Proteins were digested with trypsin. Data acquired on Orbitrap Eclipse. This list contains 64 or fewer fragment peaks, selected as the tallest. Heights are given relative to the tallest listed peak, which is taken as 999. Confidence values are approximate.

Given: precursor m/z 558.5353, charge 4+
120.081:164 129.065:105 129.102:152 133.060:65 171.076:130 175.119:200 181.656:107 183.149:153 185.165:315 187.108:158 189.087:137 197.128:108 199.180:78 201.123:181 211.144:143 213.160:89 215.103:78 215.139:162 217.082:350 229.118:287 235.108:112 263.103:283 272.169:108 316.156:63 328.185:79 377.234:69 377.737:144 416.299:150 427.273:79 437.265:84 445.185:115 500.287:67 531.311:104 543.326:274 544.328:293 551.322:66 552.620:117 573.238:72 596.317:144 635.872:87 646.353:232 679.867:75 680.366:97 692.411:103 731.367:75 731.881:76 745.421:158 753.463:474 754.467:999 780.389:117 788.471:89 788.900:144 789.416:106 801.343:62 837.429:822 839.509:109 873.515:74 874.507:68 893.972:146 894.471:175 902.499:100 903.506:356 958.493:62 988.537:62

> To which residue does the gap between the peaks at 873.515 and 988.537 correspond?
Observed 115.022, residue mass 115.027, matched to aspartate (D).

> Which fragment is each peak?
{"y13^2": 837.43, "b2": 217.08, "y5": 646.35, "y1": 175.12, "y14^2+i": 894.47, "y6": 745.42, "y3": 416.30, "y14^2": 893.97, "y12^2": 788.90, "y14^3": 596.32, "a2": 189.09, "y12-17^2": 780.39, "y11^2+i": 680.37, "y7^2": 437.27, "y11^2": 679.87, "y7": 873.52, "y9^2": 551.32, "y15^2": 958.49, "PW[Dioxidation]EQLD internal": 801.34, "y8": 988.54}

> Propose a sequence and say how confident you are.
{"TDVELPW[Dioxidation]EQLDKVDDLKR": 0.90}

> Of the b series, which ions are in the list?
b2.

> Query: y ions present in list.
y1, y3, y5, y6, y7, y8, y9, y11, y12, y13, y14 and y15.

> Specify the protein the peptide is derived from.
S-adenosylmethionine synthase (metK, P9WGV1), residues 384 to 401.

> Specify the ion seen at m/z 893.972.
The annotation at m/z 893.972 is y14^2, which stands for the last 14 residues (LPWEQLDKVDDLKR), charge 2+.